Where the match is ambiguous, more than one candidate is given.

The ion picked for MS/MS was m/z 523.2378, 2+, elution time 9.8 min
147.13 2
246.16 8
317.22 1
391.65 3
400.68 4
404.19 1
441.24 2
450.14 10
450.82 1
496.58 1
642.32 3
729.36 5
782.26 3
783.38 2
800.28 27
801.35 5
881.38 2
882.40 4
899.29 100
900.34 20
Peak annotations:
147.13: y1
246.16: y2
317.22: y3
391.65: b7-H2O^2
400.68: b7^2
450.14: b8^2
642.32: b5
729.36: b6
782.26: b7-H2O
800.28: b7
801.35: b7 M+1
881.38: b8-H2O
882.40: b8-NH3
899.29: b8
900.34: b8 M+1
Suggested sequence: HQDFNSAVQ [confident, 99%]
Modifications: none; Elemental formula: C44H64N14O16; Calculated monoisotopic mass: 1044.4625 Da; Precursor mass error: -1.4 ppm; Protein: Prothrombin (F2, P00734); Precursor neutral mass: 1044.461 Da; Specificity: one end was not made by the enzyme; Order not shown by the fragments: H1-N5

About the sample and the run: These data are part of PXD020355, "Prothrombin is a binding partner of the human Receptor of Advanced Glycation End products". The sample was sourced from Homo sapiens. Recorded for this sample: material: plasma; extract: pull-down eluate, SDS-PAGE gel band, trypsin and chymotrypsin in-gel digest; fraction: gel spot 63. enzyme=trypsin. Instrument: LTQ Orbitrap; fragmentation: CID. Fragment tolerance: 0.5 m/z.